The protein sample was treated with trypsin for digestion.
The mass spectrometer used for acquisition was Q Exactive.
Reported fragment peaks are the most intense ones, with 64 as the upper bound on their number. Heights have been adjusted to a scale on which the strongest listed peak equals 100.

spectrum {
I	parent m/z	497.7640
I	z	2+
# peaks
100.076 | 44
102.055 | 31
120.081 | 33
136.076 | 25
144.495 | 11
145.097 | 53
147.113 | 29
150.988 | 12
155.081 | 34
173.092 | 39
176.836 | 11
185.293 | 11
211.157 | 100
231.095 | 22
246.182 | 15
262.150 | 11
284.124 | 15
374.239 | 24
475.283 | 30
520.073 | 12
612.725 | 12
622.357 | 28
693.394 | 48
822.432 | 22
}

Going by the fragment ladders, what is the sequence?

Precursor m/z = 497.7640, charge = 2+, neutral mass = 993.513 Da.

Start at 19.018 (water plus a proton) and follow the y series from the C-terminus:
y1 147.113: +128.095 = K
y2 246.182: +99.069 = V
y? 374.239: +128.057 = a mass that would fit Q, or A + G
y? 475.283: +101.044 = T
y? 622.357: +147.074 = F
y? 693.394: +71.037 = A
y? 822.432: +129.038 = E
Whole peptide (MH+) minus the last y ion: 172.09 = a mass that would fit A + T

Together the steps give <gap 172.09>EAFT<gap 128.057>VK, with each open stretch written as its mass.

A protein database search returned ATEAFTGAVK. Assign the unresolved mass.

172.09 Da is AT, whose residues add up to 172.085.
128.057 Da is GA, whose residues add up to 128.059.
Peptide mass: 993.513 Da (calculated).

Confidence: 99%
Annotated peaks:
E immonium	102.055
F immonium	120.081
a2	145.097
y1	147.113
b2-H2O	155.081
b2	173.092
y2	246.182
b3-H2O	284.124
y4	374.239
y5	475.283
y6	622.357
y7	693.394
y8	822.432